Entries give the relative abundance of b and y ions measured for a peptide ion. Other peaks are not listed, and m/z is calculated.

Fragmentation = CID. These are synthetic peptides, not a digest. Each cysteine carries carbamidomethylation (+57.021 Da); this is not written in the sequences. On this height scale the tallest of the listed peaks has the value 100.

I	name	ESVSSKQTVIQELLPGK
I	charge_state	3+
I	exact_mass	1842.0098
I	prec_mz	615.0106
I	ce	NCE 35
mz,I(rel),annotation
204.13,3,y2
217.08,2,b2
264.18,1,y5++
301.19,79,y3
309.66,1,b6++
316.15,2,b3
373.69,5,b7++
392.73,18,y7++
403.18,8,b4
414.27,57,y4
424.21,5,b8++
449.27,36,y8++
473.75,13,b9++
490.21,8,b5
498.81,8,y9++
527.36,23,y5
530.29,24,b10++
549.33,13,y10++
594.32,47,b11++
618.31,1,b6
656.40,36,y6
658.84,23,b12++
677.41,14,y12++
715.38,75,b13++
720.92,11,y13++
746.37,3,b7
764.44,27,y14++
771.92,100,b14++
784.46,56,y7
813.97,12,y15++
820.45,5,b15++
847.42,4,b8
857.49,10,y16++
897.54,37,y8
946.48,13,b9
996.61,2,y9
1059.57,7,b10
1097.66,2,y10
1187.63,1,b11
1225.72,1,y11
END

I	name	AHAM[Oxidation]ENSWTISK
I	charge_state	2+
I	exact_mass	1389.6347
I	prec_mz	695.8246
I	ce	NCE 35
mz,I(rel),annotation
209.10,22,b2
234.14,17,y2
280.14,14,b3
347.23,6,y3
361.20,1,y6++
379.15,1,b7++
427.18,5,b4
448.28,12,y4
522.71,2,b9++
556.22,12,b5
556.26,12,y9++
579.26,1,b10++
591.78,1,y10++
622.77,2,b11++
634.36,8,y5
660.31,45,y11++
670.26,6,b6
721.39,11,y6
757.29,3,b7
835.43,13,y7
943.37,11,b8
964.47,17,y8
1044.42,11,b9
1111.51,26,y9
1157.50,22,b10
1182.55,100,y10
1244.54,6,b11
END

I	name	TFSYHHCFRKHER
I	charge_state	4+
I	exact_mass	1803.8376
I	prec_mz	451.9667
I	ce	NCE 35
mz,I(rel),annotation
175.12,5,y1
221.11,100,y3++
242.48,1,y5+++
249.12,31,b2
258.45,2,b6+++
285.16,1,y4++
291.50,1,y6+++
304.16,1,y2
311.79,1,b7+++
318.64,3,b5++
336.16,3,b3
344.84,1,y7+++
360.82,1,b8+++
363.21,1,y5++
387.17,2,b6++
390.53,34,y8+++
436.22,14,y9+++
436.75,33,y6++
441.22,4,y3
467.19,1,b7++
490.57,23,y10+++
499.22,1,b4
501.24,1,b11+++
516.76,13,y7++
544.25,5,b12+++
568.60,71,y12+++
569.32,33,y4
585.29,24,y8++
636.28,2,b5
653.82,8,y9++
682.82,1,b10++
725.42,1,y5
735.35,1,y10++
751.35,1,b11++
773.34,1,b6
778.87,1,y11++
872.48,1,y6
END

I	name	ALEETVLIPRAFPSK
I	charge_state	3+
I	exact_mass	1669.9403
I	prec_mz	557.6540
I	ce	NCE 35
mz,I(rel),annotation
185.13,7,b2
275.16,1,y5++
314.17,3,b3
331.20,1,y3
353.21,1,y6++
401.73,7,y7++
443.21,3,b4
458.27,27,y8++
514.82,15,y9++
544.26,2,b5
549.30,1,y5
561.83,1,b10++
564.35,4,y10++
597.35,1,b11++
614.87,6,y11++
643.33,2,b6
670.88,2,b12++
679.40,25,y12++
705.40,1,y6
719.41,1,b13++
743.92,100,y13++
756.41,6,b7
762.92,1,b14++
800.46,1,y14++
802.46,1,y7
869.50,1,b8
915.54,1,y8
1028.63,1,y9
1193.69,1,b11
END

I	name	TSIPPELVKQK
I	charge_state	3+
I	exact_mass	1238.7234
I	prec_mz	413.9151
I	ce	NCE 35
mz,I(rel),annotation
138.09,1,y2++
147.11,1,y1
189.09,9,b2
202.14,1,y3++
251.67,1,y4++
275.17,1,y2
302.17,3,b3
308.21,4,y5++
399.22,2,b4
403.27,1,y3
421.26,2,y7++
469.79,100,y8++
483.29,1,b9++
496.28,1,b5
502.33,2,y4
526.33,61,y9++
547.32,1,b10++
569.85,7,y10++
615.42,2,y5
625.32,1,b6
738.40,1,b7
744.46,1,y6
837.47,1,b8
841.51,1,y7
938.57,1,y8
END

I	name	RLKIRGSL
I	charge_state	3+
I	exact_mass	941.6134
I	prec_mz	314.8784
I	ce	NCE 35
mz,I(rel),annotation
132.10,29,y1
199.65,1,b3++
216.63,2,y4++
219.13,5,y2
256.19,17,b4++
270.19,34,b2
273.17,22,y5++
276.16,4,y3
334.24,25,b5++
337.22,5,y6++
362.75,31,b6++
398.29,51,b3
406.27,100,b7++
432.26,41,y4
511.37,1,b4
545.34,24,y5
667.47,1,b5
673.44,1,y6
724.49,1,b6
786.52,1,y7
END

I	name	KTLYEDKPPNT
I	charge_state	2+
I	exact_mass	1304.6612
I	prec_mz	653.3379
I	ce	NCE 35
mz,I(rel),annotation
230.15,6,b2
234.11,1,y2
318.17,1,b5++
331.16,10,y3
336.17,1,y6++
343.23,6,b3
428.21,100,y4
482.22,3,y8++
488.26,7,b8++
506.30,12,b4
536.79,8,b9++
556.31,37,y5
589.29,7,y10++
593.81,33,b10++
635.34,61,b5
671.34,33,y6
750.37,42,b6
800.38,40,y7
878.46,57,b7
963.44,58,y8
975.51,9,b8
1072.57,2,b9
1076.53,47,y9
1177.57,51,y10
1186.61,1,b10
END

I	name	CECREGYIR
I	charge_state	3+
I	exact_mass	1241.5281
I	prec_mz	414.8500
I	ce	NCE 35
mz,I(rel),annotation
144.61,1,y2++
175.12,3,y1
226.14,3,y3++
254.65,2,y4++
288.20,15,y2
290.08,13,b2
303.61,4,b4++
319.17,1,y5++
368.13,6,b5++
397.22,36,y6++
450.11,2,b3
451.27,14,y3
477.23,100,y7++
478.17,68,b7++
508.29,17,y4
534.72,1,b8++
541.76,22,y8++
606.21,1,b4
637.33,4,y5
735.25,1,b5
792.28,1,b6
793.43,1,y6
955.34,1,b7
END

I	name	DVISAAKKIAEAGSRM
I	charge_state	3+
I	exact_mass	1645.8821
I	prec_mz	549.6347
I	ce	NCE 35
mz,I(rel),annotation
153.58,1,y2++
197.10,1,y3++
215.10,21,b2
225.61,1,y4++
261.13,1,y5++
306.16,1,y2
325.65,1,y6++
328.19,8,b3
343.20,2,b7++
361.17,1,y7++
393.19,3,y3
407.25,1,b8++
415.22,4,b4
450.21,34,y4
481.76,9,y9++
486.26,6,b5
521.25,32,y5
545.81,1,y10++
557.29,4,b6
563.83,3,b11++
599.35,13,b12++
616.84,24,y12++
627.86,5,b13++
650.29,26,y6
660.36,100,y13++
671.37,3,b14++
685.39,2,b7
716.90,75,y14++
721.33,31,y7
749.42,13,b15++
766.43,1,y15++
813.48,7,b8
834.41,13,y8
926.57,2,b9
962.51,7,y9
997.60,1,b10
1090.60,1,y10
1126.65,1,b11
1161.64,1,y11
1232.68,1,y12
1254.71,1,b13
1319.71,1,y13
END